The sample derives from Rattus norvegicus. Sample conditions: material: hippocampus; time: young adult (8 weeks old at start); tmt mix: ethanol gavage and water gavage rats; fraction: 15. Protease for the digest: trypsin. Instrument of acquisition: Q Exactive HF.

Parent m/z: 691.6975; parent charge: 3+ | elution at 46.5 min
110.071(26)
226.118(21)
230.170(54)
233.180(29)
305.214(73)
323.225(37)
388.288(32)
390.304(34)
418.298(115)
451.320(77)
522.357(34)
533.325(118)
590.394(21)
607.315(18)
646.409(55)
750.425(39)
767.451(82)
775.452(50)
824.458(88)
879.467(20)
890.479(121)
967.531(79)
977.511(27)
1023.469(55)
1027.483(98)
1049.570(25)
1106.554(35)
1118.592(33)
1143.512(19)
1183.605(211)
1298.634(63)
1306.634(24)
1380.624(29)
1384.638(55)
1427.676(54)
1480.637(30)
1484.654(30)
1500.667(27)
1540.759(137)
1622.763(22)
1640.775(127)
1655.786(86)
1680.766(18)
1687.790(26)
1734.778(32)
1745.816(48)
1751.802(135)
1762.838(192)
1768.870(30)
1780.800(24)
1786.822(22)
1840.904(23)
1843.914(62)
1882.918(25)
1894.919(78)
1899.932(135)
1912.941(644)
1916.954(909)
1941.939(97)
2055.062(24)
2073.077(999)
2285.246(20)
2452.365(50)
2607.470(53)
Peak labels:
305.214 intact tag
390.304 a1
418.298 b1
451.320 y1
533.325 b2
590.394 y2-NH3
646.409 b3
750.425 y3-NH3
767.451 y3
775.452 b4
879.467 y4-NH3
890.479 b5
967.531 y5
977.511 b6
1106.554 b7
1183.605 y7
1298.634 y8
1306.634 b9
1427.676 y9
1540.759 y10
1622.763 b11
1655.786 y11
2073.077 p
Suggested sequence: (+304.21)-LDIEDSEAEC(+57.02)RK(+304.21) - 0.99
Elemental formula: C74[13C]14H147N19[15N]4O31S
Theoretical neutral mass: 2072.0705 Da
Error: +0.1 ppm
Explained intensity: 42%
Bond coverage: 9 of 11
Protein match: Microtubule-actin cross-linking factor 1 (Macf1, D3ZHV2)
Stretches of unproven order: A8-E9, C10-R11